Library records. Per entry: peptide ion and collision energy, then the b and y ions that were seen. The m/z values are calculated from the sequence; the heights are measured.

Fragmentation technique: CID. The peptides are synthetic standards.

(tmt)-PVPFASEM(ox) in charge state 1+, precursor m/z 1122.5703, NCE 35
382.128 1 y3+
426.291 100 b2+
453.165 2 y4+
523.344 2 b3+
600.233 1 y5+
670.413 25 b4+
697.286 29 y6+
741.450 31 b5+
828.482 14 b6+
957.524 28 b7+

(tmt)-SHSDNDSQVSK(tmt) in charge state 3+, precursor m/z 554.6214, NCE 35
232.158 1 y2++
317.202 2 b1+
328.664 2 b4++
345.721 3 y4++
376.276 21 y1+
385.685 5 b5++
389.237 2 y5++
443.199 45 b6++
446.750 1 y6++
454.261 6 b2+
463.308 100 y2+
486.715 33 b7++
503.772 5 y7++
561.285 2 y8++
562.376 39 y3+
600.278 99 b9++
604.801 1 y9++
643.794 13 b10++
656.320 13 b4+
673.331 3 y10++
690.435 10 y4+
770.363 3 b5+
777.467 7 y5+
885.390 5 b6+
972.422 5 b7+

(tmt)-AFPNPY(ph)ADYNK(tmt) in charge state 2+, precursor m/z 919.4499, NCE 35
301.207 19 b1+
376.276 9 y1+
420.227 15 y5++
448.276 60 b2+
490.319 7 y2+
545.328 3 b3+
590.268 9 y7++
647.289 2 y8++
653.382 69 y3+
659.371 99 b4+
695.816 7 y9++
756.424 1 b5+
768.409 8 y4+
769.350 17 y10++
839.446 9 y5+
999.454 3 b6+
1070.491 3 b7+
1082.476 7 y6+
1179.528 100 y7+
1185.518 42 b8+
1293.571 14 y8+
1348.581 3 b9+
1390.624 68 y9+
1462.624 6 b10+
1537.693 13 y10+

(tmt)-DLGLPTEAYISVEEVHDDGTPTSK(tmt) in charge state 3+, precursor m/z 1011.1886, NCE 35
345.197 6 b1+
376.276 16 y1+
458.281 8 b2+
463.308 10 y2+
467.756 1 y7++
515.303 14 b3+
564.355 3 y3+
593.799 21 y9++
628.387 71 b4+
643.333 7 y10++
661.408 99 y4+
707.854 2 y11++
725.440 3 b5+
762.456 15 y5+
772.375 7 y12++
819.477 60 y6+
821.910 9 y13++
826.487 4 b6+
865.426 15 y14++
921.968 8 y15++
934.504 43 y7+
955.530 19 b7+
992.017 25 b16++
1003.499 8 y16++
1026.567 35 b8+
1039.018 8 y17++
1049.531 99 y8+
1103.539 1 y18++
1107.044 75 b18++
1135.555 18 b19++
1154.063 3 y19++
1186.079 20 b20++
1186.590 100 y9+
1189.630 35 b9+
1202.589 38 y20++
1234.605 1 b21++
1259.132 6 y21++
1285.659 21 y10+
1287.642 8 y22++
1302.714 35 b10+
1328.645 6 b23++
1344.184 7 y23++
1389.746 10 b11+
1414.701 10 y11+
1488.815 10 b12+
1543.744 12 y12+
1617.857 11 b13+
1642.812 4 y13+
1729.844 8 y14+
1746.900 13 b14+
1845.968 22 b15+

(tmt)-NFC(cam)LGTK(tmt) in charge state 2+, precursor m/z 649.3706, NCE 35
344.213 61 b1+
376.276 63 y1+
404.233 1 y5++
477.323 25 y2+
477.768 12 y6++
491.282 53 b2+
534.345 100 y3+
651.312 16 b3+
764.396 50 b4+
807.460 76 y5+
821.418 23 b5+
922.465 24 b6+
954.528 71 y6+

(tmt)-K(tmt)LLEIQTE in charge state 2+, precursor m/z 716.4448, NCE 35
249.108 2 y2+
377.167 2 y3+
471.823 37 b4++
528.365 26 b5++
587.428 5 b1+
592.394 100 b6++
642.918 47 b7++
700.512 4 b2+
813.596 6 b3+
942.639 13 b4+
1055.723 15 b5+
1183.781 5 b6+

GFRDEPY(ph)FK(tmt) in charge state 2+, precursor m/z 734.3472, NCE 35
361.198 5 b3+
376.276 19 y1+
432.217 4 y4++
473.179 11 b7++
476.225 32 b4+
523.344 5 y2+
546.713 2 b8++
605.268 78 b5+
632.302 11 y7++
702.321 32 b6+
705.836 9 y8++
766.374 4 y3+
863.427 100 y4+
945.350 2 b7+
992.469 3 y5+
1092.419 7 b8+
1107.496 5 y6+

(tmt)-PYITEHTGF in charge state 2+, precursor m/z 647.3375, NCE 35
324.155 5 y3+
461.214 9 y4+
485.763 63 b6++
490.286 5 b2+
536.287 100 b7++
564.798 42 b8++
590.257 2 y5+
603.370 14 b3+
691.305 4 y6+
704.418 11 b4+
804.389 1 y7+
833.461 58 b5+
970.520 23 b6+

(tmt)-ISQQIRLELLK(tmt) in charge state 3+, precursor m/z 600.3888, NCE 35
188.642 3 y1++
301.726 2 y3++
343.254 22 b1+
366.247 2 y4++
376.276 71 y1+
422.789 5 y5++
430.286 8 b2+
478.298 53 b6++
489.360 47 y2+
500.839 8 y6++
534.840 27 b7++
557.381 23 y7++
558.345 14 b3+
602.444 4 y3+
621.411 8 y8++
655.903 11 b9++
685.440 8 y9++
686.403 47 b4+
712.445 21 b10++
728.956 100 y10++
731.486 21 y4+
799.488 16 b5+
844.570 27 y5+
955.589 1 b6+
1000.672 1 y6+
1068.673 3 b7+
1197.715 2 b8+
1310.799 1 b9+
1423.883 3 b10+

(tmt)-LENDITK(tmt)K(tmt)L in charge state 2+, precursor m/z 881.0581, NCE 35
343.254 10 b1+
472.297 19 b2+
474.336 4 y4++
489.360 14 y2+
530.878 43 y5++
586.340 9 b3+
588.392 5 y6++
636.882 11 b7++
645.413 25 y7++
701.367 100 b4+
709.935 12 y8++
814.451 20 b5+
815.511 91 b8++
846.618 16 y3+
915.498 7 b6+
947.665 29 y4+
1060.749 77 y5+
1175.776 12 y6+
1272.756 13 b7+
1289.819 28 y7+
1418.862 18 y8+

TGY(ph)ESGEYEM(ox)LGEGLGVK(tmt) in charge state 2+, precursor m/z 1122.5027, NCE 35
376.276 66 y1+
402.106 11 b3+
475.344 16 y2+
531.149 49 b4+
532.366 86 y3+
574.831 21 y9++
618.181 10 b5+
639.352 7 y10++
645.450 13 y4+
675.202 19 b6+
702.471 65 y5+
720.884 14 y11++
785.405 11 y12++
804.245 29 b7+
813.916 29 y13++
831.514 34 y6+
857.432 19 y14++
888.535 100 y7+
921.953 16 y15++
967.308 43 b8+
1001.619 38 y8+
1043.468 75 y16++
1071.979 33 y17++
1096.351 63 b9+
1148.655 33 y9+
1243.386 14 b10+
1277.697 35 y10+
1356.470 28 b11+
1413.492 8 b12+
1440.761 38 y11+
1542.534 29 b13+
1569.803 9 y12+
1599.556 3 b14+
1626.825 10 y13+
1712.640 20 b15+
1713.857 18 y14+
1769.661 11 b16+
1842.899 6 y15+
1868.730 29 b17+

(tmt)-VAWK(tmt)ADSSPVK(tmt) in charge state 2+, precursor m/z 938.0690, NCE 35
329.239 5 b1+
376.276 23 y1+
400.276 8 b2+
475.344 2 y2+
565.342 10 b6++
572.397 33 y3+
586.355 5 b3+
608.858 3 b7++
645.395 4 y8++
652.374 3 b8++
659.429 10 y4+
700.901 1 b9++
738.435 11 y9++
746.461 92 y5+
750.435 7 b10++
773.953 27 y10++
861.488 13 y6+
943.613 10 b4+
1014.650 11 b5+
1129.677 100 b6+
1216.709 8 b7+
1289.783 11 y8+
1303.741 17 b8+
1475.862 8 y9+
1499.862 16 b10+
1546.899 13 y10+

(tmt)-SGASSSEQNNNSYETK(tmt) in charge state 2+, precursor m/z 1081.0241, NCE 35
317.202 6 b1+
374.224 12 b2+
376.276 32 y1+
445.261 27 b3+
477.323 80 y2+
532.293 36 b4+
606.366 51 y3+
619.325 29 b5+
706.357 30 b6+
728.349 1 y10++
769.429 46 y4+
815.381 2 y12++
835.399 100 b7+
856.461 66 y5+
858.897 1 y13++
922.927 2 y15++
963.458 76 b8+
970.504 52 y6+
1084.547 4 y7+
1191.544 47 b10+
1198.590 78 y8+
1305.587 51 b11+
1326.649 79 y9+
1392.619 33 b12+
1455.691 29 y10+
1542.723 40 y11+
1555.682 37 b13+
1629.755 41 y12+
1684.725 91 b14+
1716.787 36 y13+
1785.772 38 b15+
1787.824 10 y14+
1844.846 23 y15+